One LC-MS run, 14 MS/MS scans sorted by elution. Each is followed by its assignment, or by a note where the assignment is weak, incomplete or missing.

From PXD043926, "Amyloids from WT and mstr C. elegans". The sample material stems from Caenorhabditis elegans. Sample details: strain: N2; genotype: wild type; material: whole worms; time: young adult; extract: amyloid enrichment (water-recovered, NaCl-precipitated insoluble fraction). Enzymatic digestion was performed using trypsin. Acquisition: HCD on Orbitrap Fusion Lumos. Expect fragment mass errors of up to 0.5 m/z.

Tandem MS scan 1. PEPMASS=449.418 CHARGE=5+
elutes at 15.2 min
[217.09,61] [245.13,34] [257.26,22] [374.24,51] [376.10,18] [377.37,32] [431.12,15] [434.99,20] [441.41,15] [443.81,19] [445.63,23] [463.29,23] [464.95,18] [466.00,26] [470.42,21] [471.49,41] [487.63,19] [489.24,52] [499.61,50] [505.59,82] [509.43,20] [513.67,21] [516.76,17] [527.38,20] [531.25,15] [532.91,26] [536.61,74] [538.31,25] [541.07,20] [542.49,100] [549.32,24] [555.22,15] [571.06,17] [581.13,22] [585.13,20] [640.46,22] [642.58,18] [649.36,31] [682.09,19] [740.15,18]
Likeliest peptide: LMEDLQSEEDKGN(deam)HQNKVK
ID confidence: 75%
Competing matches: LMEDLQSEEDKGNHQ(deam)NKVK (prob. 10%); LMEDLQSEEDKGNHQN(deam)KVK (prob. 5%)
The fragments leave the site open.
Explained peaks (best match): 377.37 -> y6²⁺, 434.99 -> y7²⁺, 463.29 -> y8²⁺, 527.38 -> y9²⁺, 585.13 -> y10²⁺, 649.36 -> y11²⁺, 505.59 -> y13³⁺, 245.13 -> b2, 489.24 -> b4, 538.31 -> b9²⁺, 217.09 -> a2, 374.24 -> y3 or b3, 470.42 -> y4-H2O or y12-H2O³⁺

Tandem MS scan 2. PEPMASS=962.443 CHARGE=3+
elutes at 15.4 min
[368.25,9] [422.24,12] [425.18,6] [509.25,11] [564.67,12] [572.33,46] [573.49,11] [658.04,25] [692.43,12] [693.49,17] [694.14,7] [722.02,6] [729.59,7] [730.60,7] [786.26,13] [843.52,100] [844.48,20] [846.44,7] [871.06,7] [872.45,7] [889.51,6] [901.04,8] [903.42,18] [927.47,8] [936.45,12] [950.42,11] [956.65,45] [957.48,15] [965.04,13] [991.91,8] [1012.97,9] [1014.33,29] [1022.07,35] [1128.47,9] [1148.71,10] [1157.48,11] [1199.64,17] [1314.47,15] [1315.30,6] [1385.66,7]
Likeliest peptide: GGPRGPP(ox)GPGGPQGEAGEDGGAGNP(ox)GTP(ox)GQVR
ID confidence: 45%
Competing matches: GGPRGPPGP(ox)GGPQGEAGEDGGAGNP(ox)GTP(ox)GQVR (prob. 20%)
The fragments leave the site open.
Explained peaks (best match): 572.33 -> y5, 730.60 -> y7, 843.52 -> y8, 422.24 -> y8²⁺, 1014.33 -> y10, 1199.64 -> y13, 991.91 -> y21²⁺, 368.25 -> b4, 425.18 -> b5, 692.43 -> b8, 846.44 -> b10, 903.42 -> b11, 1128.47 -> b13, 564.67 -> b13²⁺, 1385.66 -> b16, 693.49 -> b16²⁺, 722.02 -> b17²⁺, 872.45 -> b20²⁺, 901.04 -> b21²⁺, 936.45 -> b22²⁺, 965.04 -> b23²⁺, 1022.07 -> b24²⁺, 1157.48 -> b27²⁺, 927.47 -> b22-H2O²⁺, 1012.97 -> b24-H2O²⁺, 1148.71 -> b27-H2O²⁺, 658.04 -> b15²⁺ or y14²⁺, 786.26 -> y17²⁺ or b18²⁺, 1314.47 -> y14 or b15, 956.65 -> precursor-H2O³⁺, 573.49 -> y5+i, 844.48 -> y8+i

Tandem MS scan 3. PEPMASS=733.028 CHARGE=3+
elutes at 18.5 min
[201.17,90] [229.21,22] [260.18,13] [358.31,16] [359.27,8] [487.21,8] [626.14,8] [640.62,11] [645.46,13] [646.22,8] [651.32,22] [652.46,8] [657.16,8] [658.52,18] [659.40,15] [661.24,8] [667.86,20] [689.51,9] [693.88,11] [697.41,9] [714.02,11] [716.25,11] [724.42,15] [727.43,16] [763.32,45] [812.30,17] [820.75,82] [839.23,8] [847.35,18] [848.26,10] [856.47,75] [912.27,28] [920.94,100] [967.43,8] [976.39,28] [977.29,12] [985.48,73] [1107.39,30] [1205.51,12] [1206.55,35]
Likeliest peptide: DLEEAN(deam)MNHENQLGGLRKK
ID confidence: 40%
Competing matches: DLEEANMN(deam)HENQLGGLRKK (prob. 25%); DLEEANMNHEN(deam)QLGGLRKK (prob. 20%); DLEEANMNHENQ(deam)LGGLRKK (prob. 5%)
The fragments leave the site open.
Explained peaks (best match): 658.52 -> y6, 697.41 -> y12²⁺, 763.32 -> y13²⁺, 820.75 -> y14²⁺, 920.94 -> y16²⁺, 657.16 -> y17³⁺, 229.21 -> b2, 358.31 -> b3, 487.21 -> b4, 714.02 -> b12²⁺, 201.17 -> a2, 727.43 -> precursor-H2O³⁺

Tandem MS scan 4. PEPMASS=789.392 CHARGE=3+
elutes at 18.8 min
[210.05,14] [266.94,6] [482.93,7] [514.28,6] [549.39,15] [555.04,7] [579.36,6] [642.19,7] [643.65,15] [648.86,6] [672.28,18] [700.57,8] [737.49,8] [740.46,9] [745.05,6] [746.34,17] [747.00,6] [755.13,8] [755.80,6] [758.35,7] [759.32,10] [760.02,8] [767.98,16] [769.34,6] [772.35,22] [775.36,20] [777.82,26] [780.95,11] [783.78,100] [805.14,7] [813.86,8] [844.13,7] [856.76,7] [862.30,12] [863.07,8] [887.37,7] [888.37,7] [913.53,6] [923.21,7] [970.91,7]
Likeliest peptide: LRRDLEEANMNHEN(deam)QLGGLR
ID confidence: 85%
Explained peaks: 643.65 -> y6, 758.35 -> y7, 887.37 -> y8, 913.53 -> y16²⁺, 970.91 -> y17²⁺, 549.39 -> b9²⁺, 672.28 -> b11²⁺, 805.14 -> b13²⁺, 862.30 -> b14²⁺, 740.46 -> b12²⁺ or y7-H2O, 783.78 -> precursor-H2O³⁺

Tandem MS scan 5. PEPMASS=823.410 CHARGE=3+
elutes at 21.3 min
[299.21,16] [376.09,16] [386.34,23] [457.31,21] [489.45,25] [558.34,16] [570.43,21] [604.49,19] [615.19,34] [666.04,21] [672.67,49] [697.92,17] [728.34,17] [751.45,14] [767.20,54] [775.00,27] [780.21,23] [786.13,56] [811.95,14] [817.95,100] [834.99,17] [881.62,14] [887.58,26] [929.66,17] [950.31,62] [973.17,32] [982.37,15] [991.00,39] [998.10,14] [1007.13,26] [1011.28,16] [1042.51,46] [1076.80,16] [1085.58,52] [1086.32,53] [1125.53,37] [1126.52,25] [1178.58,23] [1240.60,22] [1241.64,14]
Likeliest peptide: IGKSALTEEGKNN(deam)GSTEFDLTQK
ID confidence: 85%
Explained peaks: 489.45 -> y4, 604.49 -> y5, 751.45 -> y6, 1125.53 -> y10, 1240.60 -> y11, 834.99 -> y15²⁺, 950.31 -> y17²⁺, 1085.58 -> y20²⁺, 767.20 -> y21³⁺, 299.21 -> b3, 386.34 -> b4, 457.31 -> b5, 570.43 -> b6, 929.66 -> b9, 615.19 -> b12²⁺, 672.67 -> b13²⁺, 775.00 -> b22³⁺, 1076.80 -> y20-H2O²⁺, 786.13 -> y22³⁺ or b16-H2O²⁺, 1126.52 -> y10+i, 1241.64 -> y11+i

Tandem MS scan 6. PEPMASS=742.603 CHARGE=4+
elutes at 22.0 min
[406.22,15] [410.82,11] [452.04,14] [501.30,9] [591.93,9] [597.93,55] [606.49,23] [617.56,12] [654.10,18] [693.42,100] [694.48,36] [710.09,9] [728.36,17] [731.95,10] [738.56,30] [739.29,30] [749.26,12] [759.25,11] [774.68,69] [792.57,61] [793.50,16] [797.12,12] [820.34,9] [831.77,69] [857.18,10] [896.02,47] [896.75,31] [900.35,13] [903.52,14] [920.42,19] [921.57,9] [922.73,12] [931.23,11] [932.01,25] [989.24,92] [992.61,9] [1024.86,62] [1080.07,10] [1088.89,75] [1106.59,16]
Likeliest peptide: KQAEYEAADARDQAN(deam)EANAQVSSLTSAK
ID confidence: 30%
Competing matches: KQAEYEAADARDQ(deam)ANEANAQVSSLTSAK (prob. 25%); KQAEYEAADARDQANEAN(deam)AQVSSLTSAK (prob. 20%)
The fragments leave the site open.
Explained peaks (best match): 406.22 -> y4, 606.49 -> y6, 693.42 -> y7, 792.57 -> y8, 920.42 -> y9, 749.26 -> b6, 820.34 -> b7, 410.82 -> b7²⁺, 617.56 -> b11²⁺, 774.68 -> b14²⁺, 831.77 -> b15²⁺, 896.75 -> b16²⁺, 597.93 -> b16³⁺, 932.01 -> b17²⁺, 989.24 -> b18²⁺, 1024.86 -> b19²⁺, 1088.89 -> b20²⁺, 759.25 -> b21³⁺, 501.30 -> y5-H2O, 903.52 -> y9-NH3, 694.48 -> y7+i, 793.50 -> y8+i, 921.57 -> y9+i

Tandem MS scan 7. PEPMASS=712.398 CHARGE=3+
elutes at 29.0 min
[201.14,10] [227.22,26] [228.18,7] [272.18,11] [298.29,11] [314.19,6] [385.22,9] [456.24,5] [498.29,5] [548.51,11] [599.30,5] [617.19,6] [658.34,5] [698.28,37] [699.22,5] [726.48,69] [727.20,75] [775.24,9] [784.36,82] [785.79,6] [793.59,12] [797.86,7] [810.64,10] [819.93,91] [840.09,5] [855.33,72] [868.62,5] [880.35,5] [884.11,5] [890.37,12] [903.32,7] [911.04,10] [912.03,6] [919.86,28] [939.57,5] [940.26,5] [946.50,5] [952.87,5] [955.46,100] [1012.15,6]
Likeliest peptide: IIAEAAN(deam)GPTTPAADRILLAR
ID confidence: 65%
Explained peaks: 548.51 -> y10²⁺, 726.48 -> y14²⁺, 784.36 -> y15²⁺, 819.93 -> y16²⁺, 855.33 -> y17²⁺, 919.86 -> y18²⁺, 955.46 -> y19²⁺, 227.22 -> b2, 298.29 -> b3, 498.29 -> b5, 939.57 -> b10, 810.64 -> y16-H2O²⁺, 698.28 -> y13²⁺ or b15²⁺

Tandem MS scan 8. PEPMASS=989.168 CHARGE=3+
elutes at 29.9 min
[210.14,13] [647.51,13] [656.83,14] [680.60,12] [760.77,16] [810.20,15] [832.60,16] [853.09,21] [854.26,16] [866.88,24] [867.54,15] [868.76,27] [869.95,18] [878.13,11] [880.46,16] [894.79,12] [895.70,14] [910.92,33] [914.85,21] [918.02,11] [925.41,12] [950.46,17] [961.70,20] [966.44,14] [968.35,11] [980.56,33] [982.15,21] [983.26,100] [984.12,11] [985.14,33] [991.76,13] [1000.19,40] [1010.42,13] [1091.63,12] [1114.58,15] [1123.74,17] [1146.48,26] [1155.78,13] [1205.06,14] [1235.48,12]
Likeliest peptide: GRLHSENGDLVRQLEDAESQVNQLTR at M+1
ID confidence: 60%
Explained peaks: 1000.19 -> y17²⁺, 880.46 -> y23³⁺, 918.02 -> y24³⁺, 966.44 -> b9, 853.09 -> b15²⁺, 910.92 -> b16²⁺, 1010.42 -> b18²⁺, 983.26 -> precursor-H2O³⁺

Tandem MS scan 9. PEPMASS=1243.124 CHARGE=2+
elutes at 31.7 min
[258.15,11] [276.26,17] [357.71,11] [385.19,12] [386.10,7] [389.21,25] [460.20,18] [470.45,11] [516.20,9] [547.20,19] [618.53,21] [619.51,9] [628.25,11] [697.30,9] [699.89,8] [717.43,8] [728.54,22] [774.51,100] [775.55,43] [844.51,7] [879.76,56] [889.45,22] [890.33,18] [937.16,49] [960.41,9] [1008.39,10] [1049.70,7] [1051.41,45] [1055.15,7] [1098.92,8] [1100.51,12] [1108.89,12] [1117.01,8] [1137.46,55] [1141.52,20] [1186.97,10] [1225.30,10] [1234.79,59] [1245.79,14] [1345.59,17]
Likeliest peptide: LVGDLDDAQVDVERAN(deam)GVASALEK
ID confidence: 95%
Explained peaks: 276.26 -> y2, 389.21 -> y3, 460.20 -> y4, 547.20 -> y5, 618.53 -> y6, 717.43 -> y7, 774.51 -> y8, 889.45 -> y9, 960.41 -> y10, 1245.79 -> y12, 879.76 -> y17²⁺, 937.16 -> y18²⁺, 1051.41 -> y20²⁺, 1108.89 -> y21²⁺, 1137.46 -> y22²⁺, 1186.97 -> y23²⁺, 385.19 -> b4, 728.54 -> b7, 1141.52 -> b11, 258.15 -> y2-H2O, 1008.39 -> b10-H2O, 470.45 -> a5, 619.51 -> y6+i, 775.55 -> y8+i

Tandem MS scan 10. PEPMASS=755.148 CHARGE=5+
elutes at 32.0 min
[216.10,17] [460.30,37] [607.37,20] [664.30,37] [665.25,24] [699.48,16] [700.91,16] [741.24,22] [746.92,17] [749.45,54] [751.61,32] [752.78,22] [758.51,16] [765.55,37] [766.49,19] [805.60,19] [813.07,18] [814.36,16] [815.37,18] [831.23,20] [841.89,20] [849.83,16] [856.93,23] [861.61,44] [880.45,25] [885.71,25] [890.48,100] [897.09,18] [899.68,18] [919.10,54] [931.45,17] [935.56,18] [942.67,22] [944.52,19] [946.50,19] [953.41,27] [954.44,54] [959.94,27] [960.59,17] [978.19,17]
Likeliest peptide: TN(deam)DQDRDSQGFIHLQMGTNKFANQAGMTGFGMPR
ID confidence: 25%
Competing matches: TNDQDRDSQGFIHLQ(deam)MGTNKFANQAGMTGFGMPR (prob. 15%); TNDQ(deam)DRDSQGFIHLQMGTNKFANQAGMTGFGMPR (prob. 10%); TNDQDRDSQ(deam)GFIHLQMGTNKFANQAGMTGFGMPR (prob. 10%)
The fragments leave the site open.
Explained peaks (best match): 460.30 -> y4, 607.37 -> y5, 664.30 -> y6, 765.55 -> y7, 953.41 -> y9, 885.71 -> y24³⁺, 758.51 -> b13²⁺, 944.52 -> b16²⁺, 935.56 -> y9-H2O or b16-H2O²⁺, 751.61 -> precursor-H2O⁵⁺, 766.49 -> y7+i

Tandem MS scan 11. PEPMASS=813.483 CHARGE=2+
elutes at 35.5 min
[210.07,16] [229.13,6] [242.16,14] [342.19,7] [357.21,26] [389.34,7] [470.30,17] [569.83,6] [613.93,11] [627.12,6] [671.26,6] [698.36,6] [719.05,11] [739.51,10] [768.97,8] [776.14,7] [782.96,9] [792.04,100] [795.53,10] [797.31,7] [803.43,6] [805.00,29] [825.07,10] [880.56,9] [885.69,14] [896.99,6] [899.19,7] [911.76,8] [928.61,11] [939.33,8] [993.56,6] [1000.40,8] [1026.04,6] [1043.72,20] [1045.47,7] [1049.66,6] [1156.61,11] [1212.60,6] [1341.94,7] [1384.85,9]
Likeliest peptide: LQDLIDKLQQK(carb)LK
ID confidence: 55%
Competing matches: LQDLIDK(carb)LQQKLK (prob. 25%); LQDLIDKLQQKLK(carb) (prob. 5%)
The fragments leave the site open.
Explained peaks (best match): 928.61 -> y7, 1043.72 -> y8, 1156.61 -> y9, 1384.85 -> y11, 242.16 -> b2, 357.21 -> b3, 470.30 -> b4, 698.36 -> b6, 569.83 -> y9-H2O²⁺, 1049.66 -> b9-H2O

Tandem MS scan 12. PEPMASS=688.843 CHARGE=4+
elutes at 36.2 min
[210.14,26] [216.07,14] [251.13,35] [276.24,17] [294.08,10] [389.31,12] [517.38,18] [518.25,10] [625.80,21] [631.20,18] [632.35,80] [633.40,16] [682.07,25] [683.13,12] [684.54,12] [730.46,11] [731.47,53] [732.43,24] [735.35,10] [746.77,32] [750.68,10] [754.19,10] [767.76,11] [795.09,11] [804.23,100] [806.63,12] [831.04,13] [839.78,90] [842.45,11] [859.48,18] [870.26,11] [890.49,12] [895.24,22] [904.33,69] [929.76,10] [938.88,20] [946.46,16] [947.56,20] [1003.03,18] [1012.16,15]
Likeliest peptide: LHSEN(deam)GDLVRQLEDAESQVNQLTR
ID confidence: 65%
Competing matches: LHSENGDLVRQLEDAESQVN(deam)QLTR (prob. 20%)
The fragments leave the site open.
Explained peaks (best match): 276.24 -> y2, 389.31 -> y3, 517.38 -> y4, 730.46 -> y6, 251.13 -> b2, 625.80 -> b11²⁺, 746.77 -> b13²⁺, 804.23 -> b14²⁺, 839.78 -> b15²⁺, 904.33 -> b16²⁺, 632.35 -> b17³⁺, 1012.16 -> b18²⁺, 831.04 -> b15-H2O²⁺, 1003.03 -> b18-H2O²⁺, 684.54 -> precursor-H2O⁴⁺

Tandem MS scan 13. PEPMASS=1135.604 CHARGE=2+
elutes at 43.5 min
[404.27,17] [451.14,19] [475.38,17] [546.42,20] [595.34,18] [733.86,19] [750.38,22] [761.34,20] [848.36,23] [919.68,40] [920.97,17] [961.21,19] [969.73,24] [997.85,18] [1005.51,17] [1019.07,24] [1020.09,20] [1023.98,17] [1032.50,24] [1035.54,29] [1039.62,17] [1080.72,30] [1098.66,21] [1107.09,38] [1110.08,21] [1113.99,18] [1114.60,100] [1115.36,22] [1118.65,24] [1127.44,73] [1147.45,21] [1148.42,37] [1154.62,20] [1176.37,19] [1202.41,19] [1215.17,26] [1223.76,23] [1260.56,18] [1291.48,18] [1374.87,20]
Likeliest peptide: SFDTKK(carb)FLIDLASGGTAAAVSK
ID confidence: 60%
Competing matches: SFDTK(carb)KFLIDLASGGTAAAVSK (prob. 30%)
The fragments leave the site open.
Explained peaks (best match): 404.27 -> y4, 475.38 -> y5, 546.42 -> y6, 761.34 -> y9, 848.36 -> y10, 919.68 -> y11, 1032.50 -> y12, 1147.45 -> y13, 1260.56 -> y14, 961.21 -> y19²⁺, 451.14 -> b4, 750.38 -> b6, 1127.44 -> precursor-NH3²⁺

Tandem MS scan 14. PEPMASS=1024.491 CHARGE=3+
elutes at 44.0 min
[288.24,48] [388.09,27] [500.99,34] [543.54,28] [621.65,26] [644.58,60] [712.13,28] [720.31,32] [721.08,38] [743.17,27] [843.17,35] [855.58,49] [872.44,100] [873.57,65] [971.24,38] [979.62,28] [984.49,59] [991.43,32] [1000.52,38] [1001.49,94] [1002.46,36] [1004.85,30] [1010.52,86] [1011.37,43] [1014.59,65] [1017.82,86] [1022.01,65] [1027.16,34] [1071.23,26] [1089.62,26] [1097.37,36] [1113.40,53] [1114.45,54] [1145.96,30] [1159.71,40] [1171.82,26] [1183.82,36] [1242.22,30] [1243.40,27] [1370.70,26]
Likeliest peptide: NYQHEAEQLQESLEEEIEGK(carb)NEILR
ID confidence: 90%
Explained peaks: 288.24 -> y2, 644.58 -> y5, 1001.49 -> y8, 1114.45 -> y9, 743.17 -> b6, 1000.52 -> b8, 500.99 -> b8²⁺, 1113.40 -> b9, 621.65 -> b10²⁺, 1370.70 -> b11, 979.62 -> b16²⁺, 388.09 -> b3-H2O, 872.44 -> y7 or b7, 1002.46 -> y8+i